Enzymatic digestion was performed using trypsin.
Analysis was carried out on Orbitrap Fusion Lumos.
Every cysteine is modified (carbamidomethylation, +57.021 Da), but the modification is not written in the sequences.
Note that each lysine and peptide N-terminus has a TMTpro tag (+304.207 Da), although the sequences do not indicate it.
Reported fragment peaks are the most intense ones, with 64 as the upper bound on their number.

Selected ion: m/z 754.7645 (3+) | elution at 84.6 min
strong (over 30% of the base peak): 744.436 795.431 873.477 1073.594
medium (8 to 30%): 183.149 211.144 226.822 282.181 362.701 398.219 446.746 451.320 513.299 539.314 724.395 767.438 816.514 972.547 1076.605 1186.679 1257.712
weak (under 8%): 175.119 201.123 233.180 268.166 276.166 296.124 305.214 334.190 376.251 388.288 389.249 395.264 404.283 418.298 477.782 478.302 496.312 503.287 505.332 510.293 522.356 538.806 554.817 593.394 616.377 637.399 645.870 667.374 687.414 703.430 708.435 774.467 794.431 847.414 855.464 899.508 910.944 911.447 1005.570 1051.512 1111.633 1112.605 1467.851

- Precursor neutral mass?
  Mass (neutral) 2261.272 Da, computed as (m/z − 1.00728) × 3.

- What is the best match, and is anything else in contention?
  - AYQGAPIAITVEGANILTR | 99%

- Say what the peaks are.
  795.431	b5
873.477	y8
744.436	y7
1073.594	y10
724.395	b4
972.547	y9
282.181	internal-API
183.149	internal-PI-CO
1186.679	y11
1257.712	y12
767.438	a5
1076.605	b8
211.144	internal-PI
539.314	b2
667.374	b3
376.251	b1
1005.570	b7
687.414	y6
616.377	y5
175.119	y1
389.249	y3
1467.851	y14
276.166	y2
305.214	whole tag
855.464	y8-H2O
395.264	internal-PIAI
201.123	internal-TV
496.312	internal-PIAIT

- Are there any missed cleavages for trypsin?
  No missed cleavages.